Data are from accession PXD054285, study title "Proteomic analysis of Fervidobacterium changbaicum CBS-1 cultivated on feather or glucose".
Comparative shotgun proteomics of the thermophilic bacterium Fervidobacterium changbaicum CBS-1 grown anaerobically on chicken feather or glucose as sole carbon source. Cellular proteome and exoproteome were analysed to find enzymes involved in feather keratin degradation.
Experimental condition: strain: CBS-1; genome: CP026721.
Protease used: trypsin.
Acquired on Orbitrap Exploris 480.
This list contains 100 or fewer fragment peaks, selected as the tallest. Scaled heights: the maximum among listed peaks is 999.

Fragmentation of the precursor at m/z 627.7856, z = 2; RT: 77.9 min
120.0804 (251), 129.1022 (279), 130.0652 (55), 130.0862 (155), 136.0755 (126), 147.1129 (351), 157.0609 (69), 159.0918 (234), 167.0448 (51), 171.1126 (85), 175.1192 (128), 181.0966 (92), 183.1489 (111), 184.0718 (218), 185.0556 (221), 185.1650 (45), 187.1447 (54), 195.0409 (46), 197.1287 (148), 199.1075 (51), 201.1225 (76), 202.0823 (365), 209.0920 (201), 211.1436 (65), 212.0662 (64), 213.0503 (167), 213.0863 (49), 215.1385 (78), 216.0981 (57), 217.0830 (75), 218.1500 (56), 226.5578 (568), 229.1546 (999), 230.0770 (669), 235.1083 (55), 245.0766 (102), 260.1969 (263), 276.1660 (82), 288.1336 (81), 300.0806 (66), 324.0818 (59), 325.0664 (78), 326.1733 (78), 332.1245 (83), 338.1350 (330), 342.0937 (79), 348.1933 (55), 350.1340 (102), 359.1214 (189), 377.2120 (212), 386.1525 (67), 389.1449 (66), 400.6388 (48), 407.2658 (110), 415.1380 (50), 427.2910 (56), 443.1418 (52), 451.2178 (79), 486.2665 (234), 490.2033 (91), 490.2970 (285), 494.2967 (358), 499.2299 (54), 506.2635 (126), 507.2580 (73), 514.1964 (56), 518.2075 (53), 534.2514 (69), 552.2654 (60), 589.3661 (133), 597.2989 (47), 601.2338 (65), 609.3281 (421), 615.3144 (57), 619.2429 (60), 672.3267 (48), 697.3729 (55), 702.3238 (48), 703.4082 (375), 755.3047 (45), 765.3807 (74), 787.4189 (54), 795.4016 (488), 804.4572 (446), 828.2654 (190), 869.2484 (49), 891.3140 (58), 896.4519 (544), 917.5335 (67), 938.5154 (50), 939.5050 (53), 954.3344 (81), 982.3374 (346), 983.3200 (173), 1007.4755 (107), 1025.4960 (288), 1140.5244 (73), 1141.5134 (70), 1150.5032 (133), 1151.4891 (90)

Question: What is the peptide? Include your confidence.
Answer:
* NDETWDSFLK (99%)

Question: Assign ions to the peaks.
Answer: 147.1129 -> y1, 260.1969 -> y2, 407.2658 -> y3, 494.2967 -> y4, 609.3281 -> y5, 795.4016 -> y6, 896.4519 -> y7, 1025.4960 -> y8, 1140.5244 -> y9, 230.0770 -> b2, 359.1214 -> b3, 129.1022 -> y1-18, 130.0862 -> y1-17, 1007.4755 -> y8-18, 212.0662 -> b2-18, 213.0503 -> b2-17, 342.0937 -> b3-17, 443.1418 -> b4-17, 202.0823 -> a2, 332.1245 -> internal DSF-18, 348.1933 -> internal SFL, 350.1340 -> internal DSF, 389.1449 -> internal WDS, 120.0804 -> F immonium, 159.0918 -> W immonium

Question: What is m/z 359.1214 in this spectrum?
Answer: The peak at m/z 359.1214 comes from b3, that is, the first 3 residues (NDE), charge 1+.

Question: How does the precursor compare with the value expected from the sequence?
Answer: Against the calculated m/z of 627.7855, the error is +0.2 ppm.

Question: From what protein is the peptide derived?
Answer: ABC transporter substrate-binding protein (CBS1_05495, A0ABX5QRX1), residues 159 to 168.